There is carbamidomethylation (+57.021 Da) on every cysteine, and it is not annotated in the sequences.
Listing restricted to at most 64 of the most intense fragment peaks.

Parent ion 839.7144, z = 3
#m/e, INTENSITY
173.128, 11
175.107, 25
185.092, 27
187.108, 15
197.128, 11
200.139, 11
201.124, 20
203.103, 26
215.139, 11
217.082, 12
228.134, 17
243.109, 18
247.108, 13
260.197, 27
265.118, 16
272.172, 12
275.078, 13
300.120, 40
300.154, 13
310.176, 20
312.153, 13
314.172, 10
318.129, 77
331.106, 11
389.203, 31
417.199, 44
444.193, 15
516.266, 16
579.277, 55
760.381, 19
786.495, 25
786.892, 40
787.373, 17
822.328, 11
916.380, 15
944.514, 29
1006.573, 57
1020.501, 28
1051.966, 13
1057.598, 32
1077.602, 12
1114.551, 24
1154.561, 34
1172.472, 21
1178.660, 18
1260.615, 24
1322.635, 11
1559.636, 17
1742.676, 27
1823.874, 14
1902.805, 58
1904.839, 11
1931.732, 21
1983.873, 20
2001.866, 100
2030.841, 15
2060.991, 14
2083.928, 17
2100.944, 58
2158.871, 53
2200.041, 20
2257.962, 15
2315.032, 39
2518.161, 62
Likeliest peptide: TTDVVVAGEFDQGSDEENVQVLK plus a calcium ion in place of two protons (+37.947 Da), site not determined [0.90]
Protein: Chymotrypsinogen B (Ctrb1, Q9CR35)
Residues: 80-102
Measured neutral mass: 2516.121 Da
Ions assigned:
260.197  y2 +LK
916.380  y16²⁺
1902.805  y17 +A
2001.866  y18 +V
2100.944  y19 +V
2315.032  y21 +DV
203.103  b2 +TT
318.129  b3 +D
417.199  b4 +V
516.266  b5 +V
1931.732  b18
2158.871  b20 +VQ
2257.962  b21 +V
1983.873  y18-H2O
2083.928  y19-NH3
185.092  b2-H2O
300.120  b3-H2O
175.107  a2
389.203  a4
200.139  internal-VQ-CO
217.082  internal-TD
228.134  internal-VQ
314.172  internal-DVV

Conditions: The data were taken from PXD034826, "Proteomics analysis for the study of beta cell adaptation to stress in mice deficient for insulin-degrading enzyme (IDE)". Organism(s): Mus musculus. Sample details: strain: NOD; material: pancreatic islets. Peptides were generated by digestion with trypsin. Instrument for these spectra: timsTOF. The software merged each recognised isotope cluster into one peak at charge 1.